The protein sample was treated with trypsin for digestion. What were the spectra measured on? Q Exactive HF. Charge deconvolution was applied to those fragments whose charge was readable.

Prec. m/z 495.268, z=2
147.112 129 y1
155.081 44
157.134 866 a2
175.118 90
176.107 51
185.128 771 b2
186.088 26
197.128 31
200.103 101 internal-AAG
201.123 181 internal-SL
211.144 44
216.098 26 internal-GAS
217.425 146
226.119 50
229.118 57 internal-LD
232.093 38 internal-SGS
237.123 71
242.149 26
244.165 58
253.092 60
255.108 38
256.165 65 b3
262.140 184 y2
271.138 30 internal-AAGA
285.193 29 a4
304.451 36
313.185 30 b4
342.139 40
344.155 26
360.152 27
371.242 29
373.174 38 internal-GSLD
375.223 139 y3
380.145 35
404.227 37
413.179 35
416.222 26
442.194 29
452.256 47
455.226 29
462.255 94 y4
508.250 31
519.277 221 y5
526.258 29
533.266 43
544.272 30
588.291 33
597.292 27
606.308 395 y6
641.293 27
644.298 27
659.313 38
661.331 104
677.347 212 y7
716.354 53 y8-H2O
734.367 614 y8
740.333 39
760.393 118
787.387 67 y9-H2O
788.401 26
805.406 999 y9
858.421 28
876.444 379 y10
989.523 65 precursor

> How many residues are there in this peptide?
Its length is 11 residues.

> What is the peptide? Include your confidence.
  LAAGASGSLDK | 99%

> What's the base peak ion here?
You are looking at y9 at m/z 805.406, which corresponds to the last 9 residues (AGASGSLDK), charge 1+.

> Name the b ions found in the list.
b2, b3 and b4.

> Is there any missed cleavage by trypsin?
It has none.

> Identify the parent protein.
Symplekin (SYMPK, Q92797), residues 631 to 641.